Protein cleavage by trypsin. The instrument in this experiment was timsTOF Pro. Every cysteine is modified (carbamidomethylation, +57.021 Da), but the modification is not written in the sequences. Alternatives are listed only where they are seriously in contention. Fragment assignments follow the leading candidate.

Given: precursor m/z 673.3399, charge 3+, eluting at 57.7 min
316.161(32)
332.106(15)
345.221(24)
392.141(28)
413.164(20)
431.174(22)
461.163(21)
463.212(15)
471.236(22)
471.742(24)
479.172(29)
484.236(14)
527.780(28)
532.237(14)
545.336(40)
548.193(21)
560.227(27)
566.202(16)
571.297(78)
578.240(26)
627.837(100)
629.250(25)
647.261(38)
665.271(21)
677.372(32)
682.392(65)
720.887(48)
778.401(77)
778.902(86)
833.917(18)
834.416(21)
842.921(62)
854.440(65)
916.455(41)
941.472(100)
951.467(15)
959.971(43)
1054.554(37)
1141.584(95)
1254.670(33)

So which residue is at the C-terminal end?
Arginine (R)

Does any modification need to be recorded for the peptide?
No reportable modification.

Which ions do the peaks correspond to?
b3-H2O 316.161, internal EDS 332.106, y3 345.221, internal FED 392.141, internal EDSV 431.174, b4 463.212, y9^2 471.236, y9^2 iso1 471.742, internal SFED 479.172, y10^2 527.780, y5 545.336, b5-H2O 560.227, y11^2 571.297, b5 578.240, y12^2 627.837, b6-H2O 647.261, b6 665.271, y13^2 677.372, y6 682.392, y14^2 720.887, y15^2 778.401, y15^2 iso1 778.902, y16-H2O^2 833.917, y16-NH3^2 834.416, y16^2 842.921, y8 854.440, y17^2 916.455, y9 941.472, y18^2 959.971, y10 1054.554, y11 1141.584, y12 1254.670

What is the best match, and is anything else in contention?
{"VSFEDSVISLSGDHSIIGR": "very high"}